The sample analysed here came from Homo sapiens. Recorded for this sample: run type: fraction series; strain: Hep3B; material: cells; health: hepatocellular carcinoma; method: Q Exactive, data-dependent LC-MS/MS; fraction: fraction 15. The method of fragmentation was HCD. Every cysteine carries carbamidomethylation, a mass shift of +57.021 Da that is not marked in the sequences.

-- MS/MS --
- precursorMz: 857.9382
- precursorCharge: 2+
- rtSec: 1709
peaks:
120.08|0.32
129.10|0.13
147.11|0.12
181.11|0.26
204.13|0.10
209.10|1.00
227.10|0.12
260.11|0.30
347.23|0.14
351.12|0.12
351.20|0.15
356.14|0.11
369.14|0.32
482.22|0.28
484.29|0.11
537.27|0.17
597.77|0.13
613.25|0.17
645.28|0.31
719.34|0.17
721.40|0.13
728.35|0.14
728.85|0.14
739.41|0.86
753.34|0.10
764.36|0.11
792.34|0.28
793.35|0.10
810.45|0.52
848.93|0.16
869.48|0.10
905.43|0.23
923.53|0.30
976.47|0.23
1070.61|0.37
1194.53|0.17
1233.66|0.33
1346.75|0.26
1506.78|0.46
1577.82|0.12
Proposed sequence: HACLYFIAPTGHSLK (firm)
Mods: only the fixed ones
Formula: C79H119N21O20S
Theoretical neutral mass: 1713.8661 Da
Backbone bonds with an ion: 13 of 14
Neutral mass: 1713.862 Da
Residues the ladder does not order: T10-G11
Labelled peaks: 120.08 F immonium; 129.10 y1-H2O; 147.11 y1; 181.11 a2; 209.10 b2; 347.23 y3; 351.12 b3-H2O; 369.14 b3; 482.22 b4; 484.29 y4; 537.27 b9^2+; 645.28 b5; 719.34 b13-H2O^2+; 721.40 y7-H2O; 728.35 b13^2+; 728.85 b13^2+ isotope; 739.41 y7; 810.45 y8; 848.93 precursor-H2O^2+; 905.43 b7; 923.53 y9; 976.47 b8; 1070.61 y10; 1233.66 y11; 1346.75 y12; 1506.78 y13; 1577.82 y14